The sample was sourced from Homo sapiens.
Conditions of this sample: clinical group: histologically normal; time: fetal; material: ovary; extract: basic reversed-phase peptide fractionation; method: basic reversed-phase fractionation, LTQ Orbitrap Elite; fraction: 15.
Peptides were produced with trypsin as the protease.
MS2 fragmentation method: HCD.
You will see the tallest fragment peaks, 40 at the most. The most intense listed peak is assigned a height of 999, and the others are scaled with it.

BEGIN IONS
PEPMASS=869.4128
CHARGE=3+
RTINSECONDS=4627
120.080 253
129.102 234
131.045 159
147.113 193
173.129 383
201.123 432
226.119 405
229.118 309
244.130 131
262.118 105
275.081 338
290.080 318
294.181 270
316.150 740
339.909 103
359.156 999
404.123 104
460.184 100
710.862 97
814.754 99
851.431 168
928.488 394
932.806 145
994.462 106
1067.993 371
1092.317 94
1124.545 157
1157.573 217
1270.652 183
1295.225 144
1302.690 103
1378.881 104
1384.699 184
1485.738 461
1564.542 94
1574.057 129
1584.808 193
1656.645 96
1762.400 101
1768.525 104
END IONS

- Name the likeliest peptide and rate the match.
  [Carbamyl]-SLDLFNC[Carbamidomethyl]EVTNLNDYRESVFK, probability 0.99

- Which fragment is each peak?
  * 120.080 = imm F
* 129.102 = y1-H2O
* 131.045 = b1
* 147.113 = y1
* 173.129 = internal-VT-CO
* 201.123 = internal-VT
* 226.119 = b2-H2O
* 229.118 = internal-LD
* 244.130 = b2
* 262.118 = internal-FN
* 275.081 = internal-NC[Carbamidomethyl]
* 290.080 = internal-C[Carbamidomethyl]E
* 294.181 = y2
* 316.150 = internal-ESV
* 359.156 = b3
* 404.123 = internal-NC[Carbamidomethyl]E
* 928.488 = y7
* 994.462 = y16++
* 1067.993 = y17++
* 1124.545 = y18++
* 1157.573 = y9
* 1270.652 = y10
* 1384.699 = y11
* 1485.738 = y12
* 1584.808 = y13

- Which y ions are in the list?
  y1, y2, y7, y9, y10, y11, y12, y13, y16, y17 and y18.